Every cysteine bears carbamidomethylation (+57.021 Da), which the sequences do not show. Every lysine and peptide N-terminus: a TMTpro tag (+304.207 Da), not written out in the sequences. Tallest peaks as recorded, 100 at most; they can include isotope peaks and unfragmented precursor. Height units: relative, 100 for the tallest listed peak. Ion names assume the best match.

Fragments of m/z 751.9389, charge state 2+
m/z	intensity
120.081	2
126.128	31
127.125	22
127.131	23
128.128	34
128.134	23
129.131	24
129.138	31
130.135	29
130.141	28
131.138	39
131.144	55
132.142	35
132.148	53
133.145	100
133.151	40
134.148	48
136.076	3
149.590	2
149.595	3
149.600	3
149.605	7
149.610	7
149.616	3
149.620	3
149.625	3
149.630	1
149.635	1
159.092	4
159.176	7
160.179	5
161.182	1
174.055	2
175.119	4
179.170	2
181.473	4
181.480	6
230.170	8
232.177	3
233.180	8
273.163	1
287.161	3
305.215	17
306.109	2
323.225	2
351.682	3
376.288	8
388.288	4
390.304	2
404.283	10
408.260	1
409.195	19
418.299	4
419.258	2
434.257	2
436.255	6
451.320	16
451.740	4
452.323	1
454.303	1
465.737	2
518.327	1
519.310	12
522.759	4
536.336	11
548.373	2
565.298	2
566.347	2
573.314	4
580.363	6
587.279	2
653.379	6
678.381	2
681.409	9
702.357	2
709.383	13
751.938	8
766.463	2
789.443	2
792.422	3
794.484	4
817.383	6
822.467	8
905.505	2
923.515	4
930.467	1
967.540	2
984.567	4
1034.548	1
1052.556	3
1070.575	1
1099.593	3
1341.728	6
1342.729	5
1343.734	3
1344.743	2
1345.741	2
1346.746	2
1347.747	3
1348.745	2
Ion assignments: 126.128: tag reporter, 127.125: tag reporter, 127.131: tag reporter, 128.128: tag reporter, 128.134: tag reporter, 129.131: tag reporter, 129.138: tag reporter, 130.135: tag reporter, 130.141: tag reporter, 131.138: tag reporter, 131.144: tag reporter, 132.142: tag reporter, 132.148: tag reporter, 133.145: tag reporter, 133.151: tag reporter, 134.148: tag reporter, 159.092: immonium W, 305.215: tag ion, 376.288: a1, 404.283: b1, 451.320: y1, 452.323: y1 iso1, 519.310: b2, 580.363: y2, 681.409: y3, 709.383: b3, 751.938: prec++, 822.467: b4, 905.505: b5-H2O, 923.515: b5, 967.540: y5-NH3, 984.567: y5, 1034.548: b6-H2O, 1052.556: b6, 1099.593: y6
Peptide candidates:
1. VDW(+3.99)LTEK, probable, 90%
Modified residues: oxidation to kynurenine on W3
Calculated monoisotopic mass: 1501.8637 Da
Intensity explained: 77%
Backbone bonds with an ion: 6 of 6
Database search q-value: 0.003

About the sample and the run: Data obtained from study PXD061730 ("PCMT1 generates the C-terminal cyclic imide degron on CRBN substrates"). The study covers Homo sapiens and Mus musculus. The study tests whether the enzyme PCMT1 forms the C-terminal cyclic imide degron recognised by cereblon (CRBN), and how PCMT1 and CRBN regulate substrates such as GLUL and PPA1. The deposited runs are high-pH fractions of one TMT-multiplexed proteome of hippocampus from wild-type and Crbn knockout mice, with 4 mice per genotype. Conditions of this sample: run type: fraction series; material: hippocampus; tmt channels: wild type and Crbn knockout mice (4 each); fraction: 14. Proteins were cut into peptides with trypsin. These are HCD spectra acquired on Orbitrap Eclipse.